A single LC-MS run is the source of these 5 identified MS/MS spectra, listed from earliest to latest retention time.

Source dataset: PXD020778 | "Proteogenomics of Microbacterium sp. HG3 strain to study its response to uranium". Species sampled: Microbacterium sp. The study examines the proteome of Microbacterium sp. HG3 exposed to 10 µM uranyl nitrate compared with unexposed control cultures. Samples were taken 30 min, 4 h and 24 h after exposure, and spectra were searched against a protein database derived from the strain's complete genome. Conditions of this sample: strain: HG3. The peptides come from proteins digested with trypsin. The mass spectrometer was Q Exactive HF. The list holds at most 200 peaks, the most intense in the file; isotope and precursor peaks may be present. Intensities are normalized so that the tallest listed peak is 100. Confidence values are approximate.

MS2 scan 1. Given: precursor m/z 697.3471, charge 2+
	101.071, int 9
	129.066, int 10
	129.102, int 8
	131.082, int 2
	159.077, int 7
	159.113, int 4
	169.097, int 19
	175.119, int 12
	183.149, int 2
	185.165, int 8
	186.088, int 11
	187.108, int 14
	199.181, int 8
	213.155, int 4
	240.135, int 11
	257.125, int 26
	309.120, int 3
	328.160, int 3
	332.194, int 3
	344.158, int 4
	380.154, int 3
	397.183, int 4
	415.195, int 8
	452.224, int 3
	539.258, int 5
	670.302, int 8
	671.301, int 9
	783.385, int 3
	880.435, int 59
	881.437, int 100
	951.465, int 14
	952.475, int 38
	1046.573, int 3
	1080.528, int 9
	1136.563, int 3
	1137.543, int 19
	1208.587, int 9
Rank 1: VSAGQAPIMSYNR
Chance of being right: 0.99
PTMs: none | Formula: C59H96N18O19S | Cleavages seen: 9 of 12
Fragment matches: 101.071 (imm Q), 159.113 (a2), 169.097 (b2-18), 175.119 (y1), 187.108 (b2), 240.135 (b3-18), 257.125 (internal AGQ), 328.160 (internal AGQA), 344.158 (internal SAGQ), 452.224 (y3), 539.258 (y4), 670.302 (y5), 783.385 (y6), 880.435 (y7), 951.465 (y8), 1136.563 (y10)

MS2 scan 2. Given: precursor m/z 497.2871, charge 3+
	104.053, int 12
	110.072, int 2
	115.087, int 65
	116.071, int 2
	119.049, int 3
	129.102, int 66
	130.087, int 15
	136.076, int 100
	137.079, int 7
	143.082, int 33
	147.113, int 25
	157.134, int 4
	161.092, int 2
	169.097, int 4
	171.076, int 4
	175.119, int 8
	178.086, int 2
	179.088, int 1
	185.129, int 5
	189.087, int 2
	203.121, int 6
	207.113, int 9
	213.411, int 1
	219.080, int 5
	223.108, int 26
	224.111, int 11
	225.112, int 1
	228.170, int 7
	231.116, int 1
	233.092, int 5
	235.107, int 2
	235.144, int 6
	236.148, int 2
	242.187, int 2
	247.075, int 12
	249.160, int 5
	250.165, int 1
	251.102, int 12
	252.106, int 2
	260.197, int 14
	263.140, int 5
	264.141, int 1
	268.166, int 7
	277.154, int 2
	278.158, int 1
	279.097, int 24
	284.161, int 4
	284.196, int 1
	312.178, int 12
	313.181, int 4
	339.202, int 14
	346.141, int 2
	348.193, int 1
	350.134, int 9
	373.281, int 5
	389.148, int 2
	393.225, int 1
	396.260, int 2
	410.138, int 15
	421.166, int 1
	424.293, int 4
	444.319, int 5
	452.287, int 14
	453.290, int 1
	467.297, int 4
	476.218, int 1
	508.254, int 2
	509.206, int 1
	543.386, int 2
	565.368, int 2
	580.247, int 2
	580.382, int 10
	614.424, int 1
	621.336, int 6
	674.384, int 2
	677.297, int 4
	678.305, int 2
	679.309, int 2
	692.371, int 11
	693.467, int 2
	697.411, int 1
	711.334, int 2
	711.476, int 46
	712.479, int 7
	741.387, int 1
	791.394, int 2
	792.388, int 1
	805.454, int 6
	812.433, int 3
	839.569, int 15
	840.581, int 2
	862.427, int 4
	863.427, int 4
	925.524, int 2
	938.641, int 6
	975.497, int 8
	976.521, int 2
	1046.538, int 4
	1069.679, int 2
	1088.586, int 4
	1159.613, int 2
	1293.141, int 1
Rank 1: AAYDMVKPAVAIIK
Chance of being right: 0.99
PTMs: none | Formula: C69H116N16O18S | Cleavages seen: 11 of 13
Fragment matches: 104.053 (imm M), 115.087 (a2), 129.102 (y1-18), 130.087 (y1-17), 136.076 (imm Y), 137.079 (imm Y 13C), 143.082 (b2), 147.113 (y1), 157.134 (internal AI-28), 169.097 (internal PA), 185.129 (internal AI), 203.121 (internal MV-28), 207.113 (internal AY-28), 219.080 (internal DM-28), 228.170 (internal VK), 231.116 (internal MV), 235.107 (internal AY), 242.187 (y2-18), 247.075 (internal DM), 251.102 (internal YD-28), 252.106 (internal YD-28 13C), 260.197 (y2), 268.166 (internal PAV), 279.097 (internal YD), 284.196 (internal VAI), 339.202 (internal PAVA), 346.141 (internal DMV), 350.134 (internal AYD), 373.281 (y3), 396.260 (internal VKPA), 410.138 (internal YDM), 444.319 (y4), 452.287 (internal PAVAI), 453.290 (internal PAVAI 13C), 509.206 (internal YDMV), 543.386 (y5), 565.368 (internal PAVAII), 614.424 (y6), 674.384 (y12^2), 711.476 (y7), 712.479 (y7 13C), 839.569 (y8), 938.641 (y9), 1046.538 (b10), 1069.679 (y10)

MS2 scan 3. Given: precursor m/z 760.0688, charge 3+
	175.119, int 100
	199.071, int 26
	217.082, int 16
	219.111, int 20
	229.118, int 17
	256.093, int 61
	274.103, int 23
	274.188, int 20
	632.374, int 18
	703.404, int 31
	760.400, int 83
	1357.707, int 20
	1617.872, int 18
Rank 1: DTGVALVEHPTPQMVAITGSVR
Chance of being right: 0.90
PTMs: none | Formula: C98H164N28O32S | Cleavages seen: 6 of 21
Fragment matches: 175.119 (y1), 199.071 (b2-18), 217.082 (b2), 229.118 (internal VE), 256.093 (b3-18), 274.103 (b3), 274.188 (y2), 632.374 (y6), 703.404 (y7)

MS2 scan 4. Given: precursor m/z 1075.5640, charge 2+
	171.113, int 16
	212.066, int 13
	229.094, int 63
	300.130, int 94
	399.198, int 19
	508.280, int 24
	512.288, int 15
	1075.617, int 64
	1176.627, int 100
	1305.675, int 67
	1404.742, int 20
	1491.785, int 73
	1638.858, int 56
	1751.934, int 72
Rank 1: NNAVLFSVEPVQTTQYIAR
Chance of being right: 0.90
PTMs: none | Formula: C96H152N26O30 | Cleavages seen: 8 of 18
Fragment matches: 171.113 (internal AV), 212.066 (b2-17), 229.094 (b2), 300.130 (b3), 399.198 (b4), 512.288 (b5), 1176.627 (y10), 1305.675 (y11), 1404.742 (y12), 1491.785 (y13), 1638.858 (y14), 1751.934 (y15)

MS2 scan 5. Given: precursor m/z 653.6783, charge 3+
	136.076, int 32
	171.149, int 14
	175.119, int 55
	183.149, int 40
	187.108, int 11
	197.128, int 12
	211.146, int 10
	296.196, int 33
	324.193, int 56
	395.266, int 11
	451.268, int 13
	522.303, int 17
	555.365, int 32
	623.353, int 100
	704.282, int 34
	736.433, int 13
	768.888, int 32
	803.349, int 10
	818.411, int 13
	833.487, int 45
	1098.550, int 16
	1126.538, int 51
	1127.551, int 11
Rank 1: [-17.0265]-QLVVSSERDEPITAYLR
Chance of being right: 0.99
PTMs: cyclisation to pyroglutamate on the N-terminus | Formula: C86H139N23O29 | Cleavages seen: 8 of 16
Fragment matches: 136.076 (imm Y), 175.119 (y1), 183.149 (internal PI-28), 187.108 (internal VS), 197.128 (a2), 211.146 (internal PI), 296.196 (a3), 324.193 (b3), 451.268 (y3), 522.303 (y4), 623.353 (y5), 736.433 (y6), 768.888 (y13^2), 818.411 (y14^2), 833.487 (y7), 1126.538 (b10), 1127.551 (b10 13C)